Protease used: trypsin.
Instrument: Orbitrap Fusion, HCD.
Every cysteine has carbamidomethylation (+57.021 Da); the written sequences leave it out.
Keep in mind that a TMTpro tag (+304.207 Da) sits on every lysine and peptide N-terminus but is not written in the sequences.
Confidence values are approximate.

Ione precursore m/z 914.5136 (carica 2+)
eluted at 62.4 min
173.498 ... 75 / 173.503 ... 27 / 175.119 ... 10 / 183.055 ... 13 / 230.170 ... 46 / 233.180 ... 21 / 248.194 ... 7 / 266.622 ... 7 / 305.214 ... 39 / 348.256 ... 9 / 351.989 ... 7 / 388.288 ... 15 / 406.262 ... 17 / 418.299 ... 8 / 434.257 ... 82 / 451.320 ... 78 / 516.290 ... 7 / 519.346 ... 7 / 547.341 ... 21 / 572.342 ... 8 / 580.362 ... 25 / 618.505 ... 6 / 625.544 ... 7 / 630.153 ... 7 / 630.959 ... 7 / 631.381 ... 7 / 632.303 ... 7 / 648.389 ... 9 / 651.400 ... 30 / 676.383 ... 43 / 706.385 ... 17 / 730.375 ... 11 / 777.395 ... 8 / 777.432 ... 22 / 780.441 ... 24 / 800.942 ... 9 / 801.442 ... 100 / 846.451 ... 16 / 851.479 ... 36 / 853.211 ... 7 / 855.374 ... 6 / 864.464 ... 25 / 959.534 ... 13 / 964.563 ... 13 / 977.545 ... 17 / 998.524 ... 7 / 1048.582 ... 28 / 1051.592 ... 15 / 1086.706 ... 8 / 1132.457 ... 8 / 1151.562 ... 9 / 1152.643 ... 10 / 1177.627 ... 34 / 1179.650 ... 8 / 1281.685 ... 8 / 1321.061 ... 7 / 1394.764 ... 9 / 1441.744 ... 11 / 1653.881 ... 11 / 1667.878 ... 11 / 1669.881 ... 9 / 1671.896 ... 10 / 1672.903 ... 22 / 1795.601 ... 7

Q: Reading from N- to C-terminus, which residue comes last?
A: Lysine, written K.

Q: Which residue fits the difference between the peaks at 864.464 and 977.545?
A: Here the gap is 113.081, a match for leucine or isoleucine (L/I) with its residue mass of 113.084.

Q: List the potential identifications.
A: ELETSLAEAEK (high)

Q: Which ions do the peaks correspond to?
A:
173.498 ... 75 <?> / 173.503 ... 27 <?> / 175.119 ... 10 <?> / 183.055 ... 13 <?> / 230.170 ... 46 <?> / 233.180 ... 21 <?> / 248.194 ... 7 <?> / 266.622 ... 7 <?> / 305.214 ... 39 <whole tag> / 348.256 ... 9 <?> / 351.989 ... 7 <?> / 388.288 ... 15 <?> / 406.262 ... 17 <a1> / 418.299 ... 8 <?> / 434.257 ... 82 <b1> / 451.320 ... 78 <y1> / 516.290 ... 7 <?> / 519.346 ... 7 <a2> / 547.341 ... 21 <b2> / 572.342 ... 8 <?> / 580.362 ... 25 <y2> / 618.505 ... 6 <?> / 625.544 ... 7 <?> / 630.153 ... 7 <?> / 630.959 ... 7 <?> / 631.381 ... 7 <?> / 632.303 ... 7 <?> / 648.389 ... 9 <a3> / 651.400 ... 30 <y3> / 676.383 ... 43 <b3> / 706.385 ... 17 <?> / 730.375 ... 11 <?> / 777.395 ... 8 <?> / 777.432 ... 22 <b4> / 780.441 ... 24 <y4> / 800.942 ... 9 <?> / 801.442 ... 100 <?> / 846.451 ... 16 <b5-H2O> / 851.479 ... 36 <y5> / 853.211 ... 7 <?> / 855.374 ... 6 <?> / 864.464 ... 25 <b5> / 959.534 ... 13 <b6-H2O> / 964.563 ... 13 <y6> / 977.545 ... 17 <b6> / 998.524 ... 7 <?> / 1048.582 ... 28 <b7> / 1051.592 ... 15 <y7> / 1086.706 ... 8 <?> / 1132.457 ... 8 <?> / 1151.562 ... 9 <?> / 1152.643 ... 10 <y8> / 1177.627 ... 34 <b8> / 1179.650 ... 8 <?> / 1281.685 ... 8 <y9> / 1321.061 ... 7 <?> / 1394.764 ... 9 <y10> / 1441.744 ... 11 <?> / 1653.881 ... 11 <?> / 1667.878 ... 11 <?> / 1669.881 ... 9 <?> / 1671.896 ... 10 <?> / 1672.903 ... 22 <?> / 1795.601 ... 7 <?>

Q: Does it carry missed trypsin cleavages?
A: No site was missed.

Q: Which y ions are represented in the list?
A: y1, y2, y3, y4, y5, y6, y7, y8, y9 and y10.